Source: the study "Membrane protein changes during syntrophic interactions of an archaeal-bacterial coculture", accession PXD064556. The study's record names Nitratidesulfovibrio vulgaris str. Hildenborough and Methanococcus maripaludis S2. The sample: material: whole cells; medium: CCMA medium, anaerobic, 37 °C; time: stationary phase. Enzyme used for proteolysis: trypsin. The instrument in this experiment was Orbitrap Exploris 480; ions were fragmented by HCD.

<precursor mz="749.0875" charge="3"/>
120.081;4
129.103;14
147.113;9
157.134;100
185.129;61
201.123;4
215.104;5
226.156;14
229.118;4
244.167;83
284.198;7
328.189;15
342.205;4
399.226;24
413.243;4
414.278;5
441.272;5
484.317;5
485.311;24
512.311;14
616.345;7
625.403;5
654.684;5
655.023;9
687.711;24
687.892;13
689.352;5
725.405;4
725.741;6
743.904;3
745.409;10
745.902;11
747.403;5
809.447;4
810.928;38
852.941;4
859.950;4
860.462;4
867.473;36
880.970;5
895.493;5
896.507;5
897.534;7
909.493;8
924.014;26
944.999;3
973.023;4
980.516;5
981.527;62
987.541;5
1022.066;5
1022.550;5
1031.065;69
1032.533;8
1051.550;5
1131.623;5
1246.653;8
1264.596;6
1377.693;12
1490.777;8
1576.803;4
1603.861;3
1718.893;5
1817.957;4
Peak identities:
- y1 +K, 147.11
- y2 +P, 244.17
- y4 +GL, 414.28
- y5 +A, 485.31
- y7 +FD, 747.40
- y12^2, 687.89
- y13^2 +D, 745.41
- y14^2 +M, 810.93
- y15^2 +I, 867.47
- y16^2 +L, 924.01
- y17^2 +D, 981.53
- y17^3, 654.68
- y18^2 +V, 1031.07
- y18^3, 687.71
- y19^3 +I, 725.41
- b2 +AI, 185.13
- b3 +V, 284.20
- b4 +D, 399.23
- b5 +L, 512.31
- b15^2, 880.97
- b17^2 +AG, 945.00
- y1-18, 129.10
- y2-18, 226.16
- y18-17^2, 1022.55
- a2, 157.13
- a5, 484.32
- internal-DL-28, 201.12
- internal-VD, 215.10
- internal-DL, 229.12
- internal-IVD, 328.19
- internal-DLI, 342.21
- internal-IVDL, 441.27
- immonium F, 120.08
- y17^3 M+1, 655.02
- y19^3 M+1, 725.74
Best hit: AIVDLIMDKTRELFDAGLPK
Estimated confidence: 0.99
Error: +9.7 ppm
Matched intensity: 82%
Bond coverage: 14 of 19
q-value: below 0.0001
Protein: Pre-heme d1 synthase (DVU_0857, Q72DS2)
Taxon: Nitratidesulfovibrio vulgaris
Observed mass: 2244.241 Da